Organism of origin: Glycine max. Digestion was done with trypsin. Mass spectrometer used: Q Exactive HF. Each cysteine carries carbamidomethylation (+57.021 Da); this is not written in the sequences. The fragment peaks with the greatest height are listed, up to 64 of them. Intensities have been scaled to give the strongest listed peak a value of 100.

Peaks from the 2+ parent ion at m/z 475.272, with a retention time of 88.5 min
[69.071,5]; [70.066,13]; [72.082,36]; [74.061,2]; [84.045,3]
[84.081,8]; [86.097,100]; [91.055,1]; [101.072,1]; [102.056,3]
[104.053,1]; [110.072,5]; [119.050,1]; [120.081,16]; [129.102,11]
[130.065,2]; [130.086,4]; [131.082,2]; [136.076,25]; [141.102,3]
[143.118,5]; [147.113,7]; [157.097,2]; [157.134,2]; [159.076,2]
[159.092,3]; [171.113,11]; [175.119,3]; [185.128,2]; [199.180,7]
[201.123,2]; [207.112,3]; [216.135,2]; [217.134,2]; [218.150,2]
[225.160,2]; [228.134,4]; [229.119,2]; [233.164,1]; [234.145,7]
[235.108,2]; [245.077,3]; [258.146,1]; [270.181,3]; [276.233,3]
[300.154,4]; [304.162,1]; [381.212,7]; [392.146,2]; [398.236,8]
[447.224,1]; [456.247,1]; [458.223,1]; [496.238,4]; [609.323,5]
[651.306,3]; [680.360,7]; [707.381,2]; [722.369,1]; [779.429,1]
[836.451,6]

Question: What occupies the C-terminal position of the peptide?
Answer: That is lysine (K).

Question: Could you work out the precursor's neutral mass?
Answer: Computed: 948.529 Da. Method: (m/z − 1.00728) × 2.

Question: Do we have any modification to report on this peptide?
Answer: No modification to report.

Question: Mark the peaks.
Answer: 86.097 [L/I immonium]; 72.082 [V immonium]; 120.081 [F immonium]; 171.113 [b2]; 129.102 [y1-H2O]; 84.081 [K-NH3 immonium]; 381.212 [y3]; 147.113 [y1]; 680.360 [y6]; 234.145 [y2]; 836.451 [y8]; 143.118 [a2]; 609.323 [y5]; 130.086 [y1-NH3]; 228.134 [int GVA]; 300.154 [int ALD]; 496.238 [y4]; 270.181 [b3]; 207.112 [int FS-CO]; 157.097 [int GV]; 185.128 [int AL]; 201.123 [int LD-CO]; 235.108 [int FS]; 216.135 [y2-H2O]; 229.119 [int LD]; 157.134 [int AL-CO]; 779.429 [y7]; 447.224 [int ALDF]

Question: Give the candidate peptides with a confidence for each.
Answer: IGVALDFSK (almost certain)

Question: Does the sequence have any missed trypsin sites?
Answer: None.